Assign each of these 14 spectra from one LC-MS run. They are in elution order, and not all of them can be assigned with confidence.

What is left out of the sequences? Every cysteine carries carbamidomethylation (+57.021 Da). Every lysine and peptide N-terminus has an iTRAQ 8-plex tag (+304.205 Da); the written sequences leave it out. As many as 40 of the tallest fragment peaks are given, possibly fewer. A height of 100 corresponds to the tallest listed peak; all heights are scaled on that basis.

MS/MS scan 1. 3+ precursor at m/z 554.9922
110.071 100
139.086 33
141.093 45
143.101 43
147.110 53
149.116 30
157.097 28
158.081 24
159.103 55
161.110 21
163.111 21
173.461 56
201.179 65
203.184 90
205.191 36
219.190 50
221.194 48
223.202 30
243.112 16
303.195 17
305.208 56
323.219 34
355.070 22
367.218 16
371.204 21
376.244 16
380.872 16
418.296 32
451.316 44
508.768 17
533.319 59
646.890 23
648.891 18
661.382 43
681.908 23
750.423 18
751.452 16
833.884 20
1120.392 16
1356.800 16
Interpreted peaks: -
Proposed peptide: unidentified

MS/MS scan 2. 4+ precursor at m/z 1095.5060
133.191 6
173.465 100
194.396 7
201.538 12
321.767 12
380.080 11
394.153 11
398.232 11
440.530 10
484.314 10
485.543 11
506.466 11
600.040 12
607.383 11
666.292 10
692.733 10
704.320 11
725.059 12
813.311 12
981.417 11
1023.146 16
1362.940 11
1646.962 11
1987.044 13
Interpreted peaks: -
Proposed peptide: not identified

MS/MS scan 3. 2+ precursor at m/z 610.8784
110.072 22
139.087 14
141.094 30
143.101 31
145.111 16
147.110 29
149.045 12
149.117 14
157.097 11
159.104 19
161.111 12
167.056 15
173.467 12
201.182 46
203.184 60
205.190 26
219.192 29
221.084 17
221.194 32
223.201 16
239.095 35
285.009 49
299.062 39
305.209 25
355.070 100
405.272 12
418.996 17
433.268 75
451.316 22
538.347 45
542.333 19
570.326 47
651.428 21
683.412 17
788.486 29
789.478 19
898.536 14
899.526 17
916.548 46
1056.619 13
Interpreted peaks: -
Proposed peptide: unassigned

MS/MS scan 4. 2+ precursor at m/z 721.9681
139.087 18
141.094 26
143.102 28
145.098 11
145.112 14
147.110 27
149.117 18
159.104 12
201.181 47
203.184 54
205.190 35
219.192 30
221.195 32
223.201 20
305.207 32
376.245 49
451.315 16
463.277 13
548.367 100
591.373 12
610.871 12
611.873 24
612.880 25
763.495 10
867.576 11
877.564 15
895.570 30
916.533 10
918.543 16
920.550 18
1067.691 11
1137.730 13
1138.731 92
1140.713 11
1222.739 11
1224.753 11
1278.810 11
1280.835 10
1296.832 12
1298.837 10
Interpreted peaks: -
Proposed peptide: none found

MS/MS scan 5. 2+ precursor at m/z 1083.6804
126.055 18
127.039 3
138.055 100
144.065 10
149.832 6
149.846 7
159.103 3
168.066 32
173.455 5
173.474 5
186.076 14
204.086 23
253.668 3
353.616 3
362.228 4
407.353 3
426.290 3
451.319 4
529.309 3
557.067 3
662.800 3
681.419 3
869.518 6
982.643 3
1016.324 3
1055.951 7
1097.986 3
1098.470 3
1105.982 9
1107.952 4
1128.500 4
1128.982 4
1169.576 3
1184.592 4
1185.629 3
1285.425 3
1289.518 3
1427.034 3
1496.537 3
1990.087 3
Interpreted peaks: -
Proposed peptide: no reliable match

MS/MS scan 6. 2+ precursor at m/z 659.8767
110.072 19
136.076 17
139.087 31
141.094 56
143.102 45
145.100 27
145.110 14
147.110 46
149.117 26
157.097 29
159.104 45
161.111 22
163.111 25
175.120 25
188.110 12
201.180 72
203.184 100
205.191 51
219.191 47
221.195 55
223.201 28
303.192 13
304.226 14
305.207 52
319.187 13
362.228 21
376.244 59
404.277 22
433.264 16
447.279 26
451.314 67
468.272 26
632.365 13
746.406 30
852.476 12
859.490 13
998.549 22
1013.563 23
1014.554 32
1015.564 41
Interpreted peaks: -
Proposed peptide: unidentified

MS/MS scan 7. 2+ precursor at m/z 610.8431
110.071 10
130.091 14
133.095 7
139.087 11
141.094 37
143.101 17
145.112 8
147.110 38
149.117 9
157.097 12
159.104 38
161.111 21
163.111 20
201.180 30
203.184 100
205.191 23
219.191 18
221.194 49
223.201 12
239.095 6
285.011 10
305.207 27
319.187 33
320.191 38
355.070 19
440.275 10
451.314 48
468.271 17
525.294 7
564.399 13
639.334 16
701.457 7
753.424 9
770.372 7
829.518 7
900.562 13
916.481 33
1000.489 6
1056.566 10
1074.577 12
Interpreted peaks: -
Proposed peptide: unassigned

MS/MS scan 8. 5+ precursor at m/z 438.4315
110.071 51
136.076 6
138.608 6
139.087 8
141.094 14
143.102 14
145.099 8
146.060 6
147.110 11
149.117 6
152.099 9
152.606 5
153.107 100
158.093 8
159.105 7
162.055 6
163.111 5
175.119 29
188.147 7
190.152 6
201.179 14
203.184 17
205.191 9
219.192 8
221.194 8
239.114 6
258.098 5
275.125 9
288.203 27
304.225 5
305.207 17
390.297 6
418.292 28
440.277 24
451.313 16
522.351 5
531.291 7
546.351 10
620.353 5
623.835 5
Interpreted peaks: -
Proposed peptide: unidentified

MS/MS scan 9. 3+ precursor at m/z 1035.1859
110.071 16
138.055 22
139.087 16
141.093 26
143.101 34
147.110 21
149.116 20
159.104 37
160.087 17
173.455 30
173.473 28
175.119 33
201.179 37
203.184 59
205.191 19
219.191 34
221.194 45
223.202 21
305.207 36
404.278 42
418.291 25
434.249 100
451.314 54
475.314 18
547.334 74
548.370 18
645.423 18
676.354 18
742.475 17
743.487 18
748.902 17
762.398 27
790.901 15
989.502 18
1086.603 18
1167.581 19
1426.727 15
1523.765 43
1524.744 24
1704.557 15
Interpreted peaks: -
Proposed peptide: none found

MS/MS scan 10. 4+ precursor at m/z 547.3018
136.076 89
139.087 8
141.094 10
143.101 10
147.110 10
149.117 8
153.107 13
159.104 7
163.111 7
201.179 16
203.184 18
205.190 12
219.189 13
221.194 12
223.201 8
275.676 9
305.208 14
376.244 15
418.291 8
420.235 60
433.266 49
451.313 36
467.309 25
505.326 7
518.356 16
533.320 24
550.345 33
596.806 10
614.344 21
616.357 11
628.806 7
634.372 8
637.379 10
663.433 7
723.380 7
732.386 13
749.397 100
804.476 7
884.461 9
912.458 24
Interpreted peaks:
| m/z | ion |
|---|---|
| 376.244 | b1 |
| 433.266 | b2 |
| 451.313 | y1 |
| 518.356 | a3 |
| 596.806 | y7-CH4SO++ |
| 628.806 | y7++ |
Proposed peptide: AGLLGTLEEM(+15.99)RDEK [fairly high]
Precursor error: -4.2 ppm

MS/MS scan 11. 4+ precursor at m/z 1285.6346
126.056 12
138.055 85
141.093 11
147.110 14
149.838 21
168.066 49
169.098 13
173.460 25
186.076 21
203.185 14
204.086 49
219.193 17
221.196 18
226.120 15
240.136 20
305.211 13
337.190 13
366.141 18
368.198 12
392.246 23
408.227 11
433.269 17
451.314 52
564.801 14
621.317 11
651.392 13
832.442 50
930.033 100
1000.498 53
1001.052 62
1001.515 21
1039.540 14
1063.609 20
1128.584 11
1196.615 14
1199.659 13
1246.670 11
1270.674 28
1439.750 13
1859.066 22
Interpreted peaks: -
Proposed peptide: none found

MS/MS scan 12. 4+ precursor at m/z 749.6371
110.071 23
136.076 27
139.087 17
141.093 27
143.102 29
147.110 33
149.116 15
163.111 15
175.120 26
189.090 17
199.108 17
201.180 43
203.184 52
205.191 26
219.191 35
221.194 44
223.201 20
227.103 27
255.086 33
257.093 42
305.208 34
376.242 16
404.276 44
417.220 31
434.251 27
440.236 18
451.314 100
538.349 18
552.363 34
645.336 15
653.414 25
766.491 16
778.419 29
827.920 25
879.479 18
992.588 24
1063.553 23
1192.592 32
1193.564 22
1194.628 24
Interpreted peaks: -
Proposed peptide: not identified

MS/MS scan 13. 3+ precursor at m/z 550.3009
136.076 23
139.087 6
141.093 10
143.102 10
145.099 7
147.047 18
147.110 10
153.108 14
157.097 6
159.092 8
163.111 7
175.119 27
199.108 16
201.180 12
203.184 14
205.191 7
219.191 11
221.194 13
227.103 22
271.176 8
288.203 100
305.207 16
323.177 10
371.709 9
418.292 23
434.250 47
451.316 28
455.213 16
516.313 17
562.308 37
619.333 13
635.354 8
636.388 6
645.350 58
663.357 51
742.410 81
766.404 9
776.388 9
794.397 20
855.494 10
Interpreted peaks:
| m/z | ion |
|---|---|
| 175.119 | y1 |
| 199.108 | internal-PE-CO |
| 227.103 | internal-PE |
| 271.176 | y2-NH3 |
| 288.203 | y2 |
| 323.177 | y5++ |
| 371.709 | y6++ |
| 434.250 | b1 |
| 455.213 | internal-PELD |
| 516.313 | y4 |
| 562.308 | b2 |
| 635.354 | a3 |
| 645.350 | y5 |
| 663.357 | b3 |
| 742.410 | y6 |
| 766.404 | a4 |
| 776.388 | b4-H2O |
| 794.397 | b4 |
| 855.494 | y7 |
Proposed peptide: EQTMLPELDLR [high]
Precursor error: +0.0 ppm

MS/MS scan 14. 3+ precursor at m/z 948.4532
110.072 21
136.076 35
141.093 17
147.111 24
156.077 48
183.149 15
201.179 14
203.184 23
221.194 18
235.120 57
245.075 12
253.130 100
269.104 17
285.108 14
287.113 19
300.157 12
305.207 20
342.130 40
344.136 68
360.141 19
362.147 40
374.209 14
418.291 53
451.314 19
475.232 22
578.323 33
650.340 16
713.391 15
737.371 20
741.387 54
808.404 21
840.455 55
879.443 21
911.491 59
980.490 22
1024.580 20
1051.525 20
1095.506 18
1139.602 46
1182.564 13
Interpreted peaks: -
Proposed peptide: no reliable match

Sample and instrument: The sample material stems from Sus scrofa domesticus. The sample: run type: fraction series; strain: Duroc x Landrace x Large White crossbred; material: longissimus dorsi skeletal muscle; multiplexed diets: control (1.31% lysine), lysine deficiency (0.83% lysine), lysine rescue, pooled reference; fraction: 12. The proteins underwent trypsin digestion. Setup: Orbitrap Fusion, HCD.